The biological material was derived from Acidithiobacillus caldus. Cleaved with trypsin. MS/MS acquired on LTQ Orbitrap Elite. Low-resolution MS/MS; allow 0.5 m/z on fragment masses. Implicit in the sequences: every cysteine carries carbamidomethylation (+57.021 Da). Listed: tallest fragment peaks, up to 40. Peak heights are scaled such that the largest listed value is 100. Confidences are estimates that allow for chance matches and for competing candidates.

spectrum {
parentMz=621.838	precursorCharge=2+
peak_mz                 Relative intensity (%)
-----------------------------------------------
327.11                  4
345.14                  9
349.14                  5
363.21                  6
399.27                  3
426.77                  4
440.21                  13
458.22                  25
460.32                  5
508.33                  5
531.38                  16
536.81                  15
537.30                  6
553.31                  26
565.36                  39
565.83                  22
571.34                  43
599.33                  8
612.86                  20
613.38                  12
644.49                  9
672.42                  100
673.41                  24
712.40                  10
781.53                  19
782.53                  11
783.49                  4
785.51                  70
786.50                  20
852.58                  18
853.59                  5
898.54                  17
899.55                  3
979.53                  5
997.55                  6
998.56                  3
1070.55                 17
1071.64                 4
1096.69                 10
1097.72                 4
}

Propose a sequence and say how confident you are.
- TAGDILPETVAR	99%

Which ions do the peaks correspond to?
327.11 -> b4-H2O | 345.14 -> b4 | 440.21 -> b5-H2O | 458.22 -> b5 | 553.31 -> b6-H2O | 571.34 -> b6 | 612.86 -> parent-H2O^2+ | 672.42 -> y6 | 673.41 -> y6 isotope | 785.51 -> y7 | 786.50 -> y7 isotope | 898.54 -> y8 | 899.55 -> y8 isotope | 979.53 -> b10-H2O | 997.55 -> b10 | 998.56 -> b10 isotope | 1070.55 -> y10 | 1071.64 -> y10 isotope

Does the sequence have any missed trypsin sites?
No site was missed.